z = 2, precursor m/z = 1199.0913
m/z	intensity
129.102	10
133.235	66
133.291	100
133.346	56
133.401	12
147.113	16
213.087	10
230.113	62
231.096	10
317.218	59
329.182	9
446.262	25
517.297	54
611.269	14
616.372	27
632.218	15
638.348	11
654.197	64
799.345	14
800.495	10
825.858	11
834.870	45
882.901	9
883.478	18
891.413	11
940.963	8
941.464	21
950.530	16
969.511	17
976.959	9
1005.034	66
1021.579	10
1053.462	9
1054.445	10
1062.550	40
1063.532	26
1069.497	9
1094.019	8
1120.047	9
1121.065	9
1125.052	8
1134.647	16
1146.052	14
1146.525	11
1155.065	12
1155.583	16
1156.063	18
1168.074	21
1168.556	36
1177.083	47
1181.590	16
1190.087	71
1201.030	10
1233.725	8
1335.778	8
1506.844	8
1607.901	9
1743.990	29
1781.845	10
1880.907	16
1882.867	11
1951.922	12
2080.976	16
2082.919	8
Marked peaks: none
Hits: none found
Neutral mass: 2396.168 Da

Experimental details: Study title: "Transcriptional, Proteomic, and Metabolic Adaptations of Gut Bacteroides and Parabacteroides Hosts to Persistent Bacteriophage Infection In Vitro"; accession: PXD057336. The protease used was trypsin. The measurements used Orbitrap Exploris 480 as the mass spectrometer and HCD for fragmentation.